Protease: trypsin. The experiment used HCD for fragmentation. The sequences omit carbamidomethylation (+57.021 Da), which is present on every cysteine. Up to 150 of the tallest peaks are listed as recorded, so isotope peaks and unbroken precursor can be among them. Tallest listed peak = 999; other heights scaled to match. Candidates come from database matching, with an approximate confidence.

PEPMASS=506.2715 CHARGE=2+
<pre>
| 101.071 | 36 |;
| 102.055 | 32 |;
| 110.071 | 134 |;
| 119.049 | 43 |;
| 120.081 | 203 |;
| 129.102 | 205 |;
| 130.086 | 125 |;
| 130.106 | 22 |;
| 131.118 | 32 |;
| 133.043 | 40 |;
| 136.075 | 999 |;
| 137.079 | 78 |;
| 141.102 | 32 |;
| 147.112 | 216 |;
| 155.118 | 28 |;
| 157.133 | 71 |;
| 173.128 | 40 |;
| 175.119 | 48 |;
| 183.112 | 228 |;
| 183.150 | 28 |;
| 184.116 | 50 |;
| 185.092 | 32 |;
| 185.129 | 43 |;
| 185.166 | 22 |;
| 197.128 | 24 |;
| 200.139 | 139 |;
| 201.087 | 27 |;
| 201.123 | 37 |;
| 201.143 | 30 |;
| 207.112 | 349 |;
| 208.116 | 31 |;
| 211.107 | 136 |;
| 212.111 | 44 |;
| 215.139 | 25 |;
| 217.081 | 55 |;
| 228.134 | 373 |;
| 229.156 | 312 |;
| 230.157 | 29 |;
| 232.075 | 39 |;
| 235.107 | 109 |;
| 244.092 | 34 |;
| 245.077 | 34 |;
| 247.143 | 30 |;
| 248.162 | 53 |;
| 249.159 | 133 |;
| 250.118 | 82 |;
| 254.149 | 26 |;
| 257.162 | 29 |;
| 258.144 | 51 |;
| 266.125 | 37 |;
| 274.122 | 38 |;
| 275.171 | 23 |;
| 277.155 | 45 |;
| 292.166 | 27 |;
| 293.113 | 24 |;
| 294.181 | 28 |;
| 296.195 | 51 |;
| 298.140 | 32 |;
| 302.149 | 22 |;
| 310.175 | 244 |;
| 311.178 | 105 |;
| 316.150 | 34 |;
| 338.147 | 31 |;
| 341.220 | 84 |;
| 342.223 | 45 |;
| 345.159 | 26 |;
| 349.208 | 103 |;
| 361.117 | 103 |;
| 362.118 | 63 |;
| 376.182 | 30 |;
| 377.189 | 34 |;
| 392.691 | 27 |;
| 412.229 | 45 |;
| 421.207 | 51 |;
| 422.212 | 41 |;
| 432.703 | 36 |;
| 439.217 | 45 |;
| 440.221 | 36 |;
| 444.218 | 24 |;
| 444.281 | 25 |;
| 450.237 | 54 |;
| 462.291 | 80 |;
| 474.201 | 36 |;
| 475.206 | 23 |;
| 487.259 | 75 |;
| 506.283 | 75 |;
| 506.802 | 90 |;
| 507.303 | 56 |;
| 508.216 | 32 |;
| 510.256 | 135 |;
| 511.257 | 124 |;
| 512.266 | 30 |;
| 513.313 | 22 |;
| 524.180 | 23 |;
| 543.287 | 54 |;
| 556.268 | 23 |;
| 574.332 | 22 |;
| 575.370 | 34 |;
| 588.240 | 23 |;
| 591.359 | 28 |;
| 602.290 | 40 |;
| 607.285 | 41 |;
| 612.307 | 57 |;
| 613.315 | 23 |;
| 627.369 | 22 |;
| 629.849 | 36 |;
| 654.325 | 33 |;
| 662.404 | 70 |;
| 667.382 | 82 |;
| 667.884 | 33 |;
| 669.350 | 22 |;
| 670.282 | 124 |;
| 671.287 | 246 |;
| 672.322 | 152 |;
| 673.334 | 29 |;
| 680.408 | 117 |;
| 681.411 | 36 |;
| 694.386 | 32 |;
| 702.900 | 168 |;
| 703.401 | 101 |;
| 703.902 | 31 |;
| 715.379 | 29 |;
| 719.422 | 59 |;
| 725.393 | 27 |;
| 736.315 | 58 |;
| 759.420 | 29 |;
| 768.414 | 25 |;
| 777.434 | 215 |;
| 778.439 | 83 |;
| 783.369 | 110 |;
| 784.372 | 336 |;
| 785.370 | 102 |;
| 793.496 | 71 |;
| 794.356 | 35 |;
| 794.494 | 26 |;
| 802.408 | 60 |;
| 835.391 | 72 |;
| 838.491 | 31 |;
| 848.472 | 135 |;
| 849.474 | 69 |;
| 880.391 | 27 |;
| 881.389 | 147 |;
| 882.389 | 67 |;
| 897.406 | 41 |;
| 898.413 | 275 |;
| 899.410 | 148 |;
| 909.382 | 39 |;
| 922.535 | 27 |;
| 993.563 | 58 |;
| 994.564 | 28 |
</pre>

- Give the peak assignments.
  {"129.102": "y1-H2O", "130.086": "y1-NH3", "130.106": "y1-H2O M+1", "136.075": "imm(Y)", "137.079": "imm(Y) M+1", "147.112": "y1", "207.112": "a2", "208.116": "a2 M+1", "235.107": "b2", "248.162": "y2", "298.140": "int(DSI-H2O)", "316.150": "int(DSI)", "349.208": "y3", "444.281": "y4-H2O", "462.291": "y4", "575.370": "y5", "662.404": "y6", "759.420": "y7-H2O", "777.434": "y7", "778.439": "y7 M+1", "848.472": "y8", "849.474": "y8 M+1"}

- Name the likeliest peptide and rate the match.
  YADSILTTK
Chance of being right: 99%